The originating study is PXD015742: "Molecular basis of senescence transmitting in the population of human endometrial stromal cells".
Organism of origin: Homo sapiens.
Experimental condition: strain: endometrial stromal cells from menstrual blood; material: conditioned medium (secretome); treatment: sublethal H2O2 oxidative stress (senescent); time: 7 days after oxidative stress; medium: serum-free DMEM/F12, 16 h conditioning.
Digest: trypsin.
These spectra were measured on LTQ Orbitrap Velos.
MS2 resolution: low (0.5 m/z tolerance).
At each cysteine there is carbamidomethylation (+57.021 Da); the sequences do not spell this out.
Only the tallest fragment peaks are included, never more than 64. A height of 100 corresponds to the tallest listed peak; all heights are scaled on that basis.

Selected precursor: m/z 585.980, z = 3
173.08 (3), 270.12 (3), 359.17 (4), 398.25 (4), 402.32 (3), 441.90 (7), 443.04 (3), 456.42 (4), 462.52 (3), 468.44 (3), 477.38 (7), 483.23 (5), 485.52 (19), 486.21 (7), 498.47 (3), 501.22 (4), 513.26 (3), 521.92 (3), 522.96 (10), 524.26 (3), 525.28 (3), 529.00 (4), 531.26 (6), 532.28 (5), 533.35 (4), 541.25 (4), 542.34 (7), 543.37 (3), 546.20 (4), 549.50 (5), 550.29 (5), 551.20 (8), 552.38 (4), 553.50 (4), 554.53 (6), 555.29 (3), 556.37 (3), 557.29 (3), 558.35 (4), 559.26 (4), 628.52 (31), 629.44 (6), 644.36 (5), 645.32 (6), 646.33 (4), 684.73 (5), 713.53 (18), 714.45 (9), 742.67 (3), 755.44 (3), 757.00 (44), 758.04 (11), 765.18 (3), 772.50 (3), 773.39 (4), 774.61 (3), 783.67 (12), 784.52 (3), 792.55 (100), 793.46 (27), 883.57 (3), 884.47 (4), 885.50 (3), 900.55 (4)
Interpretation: EEQLQRQAEERALR
Probability: 0.55
Other contenders: none of these, probability 0.45
Precursor neutral mass: 1754.918 Da
Labelled peaks:
mz,ion
628.52,b5 or y10++
644.36,y5
755.44,y6-H2O
773.39,y6